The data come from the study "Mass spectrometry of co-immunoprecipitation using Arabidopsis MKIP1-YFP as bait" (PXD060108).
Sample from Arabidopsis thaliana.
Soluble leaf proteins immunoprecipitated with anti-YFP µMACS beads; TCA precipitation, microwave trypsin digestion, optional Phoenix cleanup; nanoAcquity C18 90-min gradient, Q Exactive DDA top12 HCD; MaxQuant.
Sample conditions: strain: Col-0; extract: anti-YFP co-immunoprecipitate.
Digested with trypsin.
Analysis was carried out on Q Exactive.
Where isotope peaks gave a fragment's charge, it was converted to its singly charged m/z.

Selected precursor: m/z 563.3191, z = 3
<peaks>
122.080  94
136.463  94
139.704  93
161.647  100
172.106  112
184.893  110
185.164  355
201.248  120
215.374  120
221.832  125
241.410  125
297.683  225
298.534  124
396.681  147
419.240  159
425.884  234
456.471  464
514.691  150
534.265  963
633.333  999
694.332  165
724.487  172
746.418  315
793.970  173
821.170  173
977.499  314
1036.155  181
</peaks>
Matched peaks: 419.240: y3, 534.265: y4, 633.333: y5, 746.418: y6, 977.499: y9, 185.164: a2
Proposed peptides: {"VLVAQTVGSSLVDLMR": 0.90}
Modified residues: none; Molecular formula: C73H130N20O23S; Calculated mass: 1686.9338 Da; Error: +1.0 ppm; Share of listed intensity explained: 48%; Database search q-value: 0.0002; Protein: U-box domain-containing protein 44 (PUB44, Q9LM76); Location: 306-321; Organism: Arabidopsis thaliana; Observed mass: 1686.935 Da; Residues the ladder does not order: V1-V7, G8-S10, L14-R16